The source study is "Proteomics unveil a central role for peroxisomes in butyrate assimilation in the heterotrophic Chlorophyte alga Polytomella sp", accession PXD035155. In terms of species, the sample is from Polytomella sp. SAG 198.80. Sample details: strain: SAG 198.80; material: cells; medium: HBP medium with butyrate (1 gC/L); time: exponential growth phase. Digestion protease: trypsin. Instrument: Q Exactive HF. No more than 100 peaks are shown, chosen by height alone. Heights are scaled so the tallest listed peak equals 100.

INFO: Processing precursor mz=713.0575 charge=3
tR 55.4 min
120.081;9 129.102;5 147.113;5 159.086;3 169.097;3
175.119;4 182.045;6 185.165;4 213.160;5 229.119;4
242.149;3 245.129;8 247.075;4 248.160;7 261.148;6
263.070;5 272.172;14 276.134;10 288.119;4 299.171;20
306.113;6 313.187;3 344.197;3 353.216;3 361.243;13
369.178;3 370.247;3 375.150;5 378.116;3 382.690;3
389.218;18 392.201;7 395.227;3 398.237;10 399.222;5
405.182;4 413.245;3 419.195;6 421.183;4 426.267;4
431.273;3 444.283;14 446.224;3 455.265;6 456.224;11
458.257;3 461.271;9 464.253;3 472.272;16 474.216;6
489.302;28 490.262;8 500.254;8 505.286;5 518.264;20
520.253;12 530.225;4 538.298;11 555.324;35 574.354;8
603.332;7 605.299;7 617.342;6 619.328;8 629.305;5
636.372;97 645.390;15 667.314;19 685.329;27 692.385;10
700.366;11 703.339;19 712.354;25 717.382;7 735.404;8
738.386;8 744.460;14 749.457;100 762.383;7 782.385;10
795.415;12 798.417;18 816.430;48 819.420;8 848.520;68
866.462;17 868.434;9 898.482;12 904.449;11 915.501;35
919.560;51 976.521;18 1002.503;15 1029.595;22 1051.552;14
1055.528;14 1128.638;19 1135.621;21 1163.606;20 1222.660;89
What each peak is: 120.081 imm. F, 129.102 y1-H2O, 147.113 y1, 185.165 internal LV-CO, 213.160 internal LV, 242.149 internal QL, 248.160 y2, 276.134 internal FQ, 288.119 internal SEA, 299.171 b3, 306.113 internal GTM(ox), 361.243 y3, 370.247 a4, 375.150 internal SSEA, 389.218 internal IFQ, 398.237 b4, 405.182 internal VGTM(ox), 419.195 internal GTM(ox)L, 455.265 b5, 472.272 y4-NH3, 489.302 y4, 490.262 internal FQLT, 538.298 b6-H2O, 603.332 y11-NH3^2, 636.372 y5, 685.329 b7-H2O, 703.339 b7, 749.457 y6, 798.417 b8-H2O, 816.430 b8, 848.520 y7, 898.482 b9-NH3, 915.501 b9, 919.560 y8, 1135.621 y10, 1222.660 y11
Candidates, best first:
1. LGQVGTM(ox)LVSSEAVIFQLTK: 99%
Elemental formula: C95H161N23O30S
Matched intensity: 58%
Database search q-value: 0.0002
Protein: Isochorismatase-like domain-containing protein (PPAR00522_LOCUS15219, A0A7S0V9V2)
Precursor neutral mass: 2136.151 Da